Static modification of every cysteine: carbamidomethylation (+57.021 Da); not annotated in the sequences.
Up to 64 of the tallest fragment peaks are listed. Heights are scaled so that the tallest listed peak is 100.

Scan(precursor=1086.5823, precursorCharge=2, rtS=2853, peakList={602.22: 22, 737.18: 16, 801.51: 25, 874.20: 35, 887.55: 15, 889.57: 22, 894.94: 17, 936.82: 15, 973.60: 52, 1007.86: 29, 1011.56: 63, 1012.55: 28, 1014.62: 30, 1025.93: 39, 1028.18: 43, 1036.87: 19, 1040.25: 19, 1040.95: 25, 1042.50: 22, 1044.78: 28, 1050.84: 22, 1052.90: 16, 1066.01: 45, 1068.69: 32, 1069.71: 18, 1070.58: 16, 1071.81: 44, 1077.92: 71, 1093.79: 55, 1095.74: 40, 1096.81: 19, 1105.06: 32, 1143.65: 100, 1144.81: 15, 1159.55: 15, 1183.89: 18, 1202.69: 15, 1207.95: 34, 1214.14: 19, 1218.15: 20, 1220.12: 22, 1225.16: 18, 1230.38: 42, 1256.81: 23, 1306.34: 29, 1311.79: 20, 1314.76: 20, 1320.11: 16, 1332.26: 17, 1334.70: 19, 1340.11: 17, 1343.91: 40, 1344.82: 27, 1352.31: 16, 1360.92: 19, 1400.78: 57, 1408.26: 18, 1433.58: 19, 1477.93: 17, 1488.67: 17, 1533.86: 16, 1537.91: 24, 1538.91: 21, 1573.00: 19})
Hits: {"MDILEGLGSIGIDLETVLQR": "90%"}
Molecular formula: C94H162N24O32S; Precursor mass error: -0.3 ppm; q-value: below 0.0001; Measured neutral mass: 2171.150 Da
Peak labels: 602.22 = b5, 801.51 = a8, 973.60 = y8, 1011.56 = b10-18, 1012.55 = b10-18 13C, 1077.92 = precursor-18^2, 1143.65 = y10, 1144.81 = y10 13C, 1256.81 = y11, 1314.76 = b13, 1343.91 = y12, 1344.82 = y12 13C, 1400.78 = y13

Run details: The analysed material came from Eubacterium limosum. Conditions of this sample: strain: ATCC 8486; material: cells; medium: defined medium with 50 mM proline betaine; treatment: growth substrate proline betaine. Enzymatic digestion was performed using trypsin. The data come from Orbitrap Fusion. Low-resolution MS/MS; allow 0.5 m/z on fragment masses.